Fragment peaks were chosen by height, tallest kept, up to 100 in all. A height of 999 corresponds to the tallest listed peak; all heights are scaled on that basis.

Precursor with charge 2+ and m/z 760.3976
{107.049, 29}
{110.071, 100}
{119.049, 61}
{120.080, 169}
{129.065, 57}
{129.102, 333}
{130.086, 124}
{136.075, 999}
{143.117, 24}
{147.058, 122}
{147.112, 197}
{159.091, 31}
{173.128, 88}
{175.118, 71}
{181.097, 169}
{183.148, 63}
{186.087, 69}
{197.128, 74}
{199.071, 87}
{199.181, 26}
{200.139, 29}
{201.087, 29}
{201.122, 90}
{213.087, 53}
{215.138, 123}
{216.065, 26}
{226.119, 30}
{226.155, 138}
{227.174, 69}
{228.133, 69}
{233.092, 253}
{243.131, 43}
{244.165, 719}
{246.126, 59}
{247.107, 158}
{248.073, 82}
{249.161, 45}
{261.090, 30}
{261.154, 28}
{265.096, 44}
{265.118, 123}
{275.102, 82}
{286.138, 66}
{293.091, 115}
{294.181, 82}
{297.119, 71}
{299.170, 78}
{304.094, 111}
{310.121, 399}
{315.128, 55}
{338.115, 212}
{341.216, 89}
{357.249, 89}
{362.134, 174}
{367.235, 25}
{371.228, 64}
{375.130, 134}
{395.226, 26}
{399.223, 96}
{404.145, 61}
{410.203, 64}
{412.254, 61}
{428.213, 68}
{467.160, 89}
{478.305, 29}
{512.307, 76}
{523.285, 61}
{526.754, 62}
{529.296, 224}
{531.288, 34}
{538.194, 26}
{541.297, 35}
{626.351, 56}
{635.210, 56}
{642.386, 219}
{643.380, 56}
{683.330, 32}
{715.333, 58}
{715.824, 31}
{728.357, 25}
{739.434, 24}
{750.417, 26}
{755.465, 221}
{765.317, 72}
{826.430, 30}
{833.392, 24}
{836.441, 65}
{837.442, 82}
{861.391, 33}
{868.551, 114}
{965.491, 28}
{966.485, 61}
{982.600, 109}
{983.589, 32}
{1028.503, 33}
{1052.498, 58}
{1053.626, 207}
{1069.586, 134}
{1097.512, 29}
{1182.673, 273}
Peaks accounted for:
147.112  y1
244.165  y2
357.249  y3
529.296  y5
642.386  y6
755.465  y7
868.551  y8
982.600  y9
1053.626  y10
1182.673  y11
338.115  b2
467.160  b3
538.194  b4
765.317  b6
129.102  y1-H2O
130.086  y1-NH3
226.155  y2-H2O
635.210  b5-NH3
310.121  a2
186.087  internal-AN
199.181  internal-LL-CO
200.139  internal-NL-CO
201.087  internal-EA
227.174  internal-LL
228.133  internal-NL
286.138  internal-LGD
297.119  internal-EAN-H2O
299.170  internal-ANL
304.094  internal-C(pam)E
315.128  internal-EAN
341.216  internal-NLL
375.130  internal-C(pam)EA
399.223  internal-LLGD
412.254  internal-ANLL
428.213  internal-EANL
136.075  immonium Y
Best hit: YC(pam)EANLLLGDIPK - likely
Observed mass: 1518.781 Da

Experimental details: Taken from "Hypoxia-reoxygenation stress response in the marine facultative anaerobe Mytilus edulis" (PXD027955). This sample is of Mytilus edulis origin. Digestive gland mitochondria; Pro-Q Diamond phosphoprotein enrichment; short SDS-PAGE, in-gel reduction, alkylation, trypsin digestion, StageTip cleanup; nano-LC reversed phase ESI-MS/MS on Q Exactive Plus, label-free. The sample: material: digestive gland mitochondria; extract: phosphoprotein enrichment; treatment: normoxic control. Digestion of the proteins employed trypsin.